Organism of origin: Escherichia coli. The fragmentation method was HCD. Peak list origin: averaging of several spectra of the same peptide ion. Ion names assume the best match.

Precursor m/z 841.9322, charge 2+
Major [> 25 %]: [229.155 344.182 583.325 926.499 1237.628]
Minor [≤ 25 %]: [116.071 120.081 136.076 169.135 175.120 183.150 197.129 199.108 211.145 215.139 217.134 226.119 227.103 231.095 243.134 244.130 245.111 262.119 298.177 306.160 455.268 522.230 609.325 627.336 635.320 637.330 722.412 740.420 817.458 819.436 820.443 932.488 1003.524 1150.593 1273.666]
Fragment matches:
175.120,y1
817.458,y7
932.488,y8
1003.524,y9
1150.593,y10
1237.628,y11
262.119,b3
120.081,imm F
Leading candidate: GFGALSFADMAEVVLR (very likely)
Matched intensity: 21%; Backbone bonds with an ion: 7 of 15; Stretches of unproven order: G1-G3, A4-L5, M10-L15